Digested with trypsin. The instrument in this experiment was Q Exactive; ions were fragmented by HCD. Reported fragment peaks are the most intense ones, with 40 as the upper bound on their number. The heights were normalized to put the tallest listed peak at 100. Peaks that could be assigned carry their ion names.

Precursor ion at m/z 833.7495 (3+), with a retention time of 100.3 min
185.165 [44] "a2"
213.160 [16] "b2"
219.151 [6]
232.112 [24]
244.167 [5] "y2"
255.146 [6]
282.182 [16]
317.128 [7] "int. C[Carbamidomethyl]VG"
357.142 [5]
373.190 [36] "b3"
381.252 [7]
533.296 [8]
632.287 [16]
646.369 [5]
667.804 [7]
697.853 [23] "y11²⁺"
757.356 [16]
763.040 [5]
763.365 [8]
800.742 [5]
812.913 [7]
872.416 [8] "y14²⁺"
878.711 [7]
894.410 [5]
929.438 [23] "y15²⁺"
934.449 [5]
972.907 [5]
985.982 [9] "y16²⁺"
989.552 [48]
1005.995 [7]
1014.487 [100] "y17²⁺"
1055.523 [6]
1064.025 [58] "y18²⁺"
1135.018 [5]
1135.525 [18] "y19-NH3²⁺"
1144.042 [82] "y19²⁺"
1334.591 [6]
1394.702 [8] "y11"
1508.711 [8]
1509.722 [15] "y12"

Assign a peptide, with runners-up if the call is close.
VIC[Carbamidomethyl]VGLNYADHC[Carbamidomethyl]QEQNVRVPK, 99%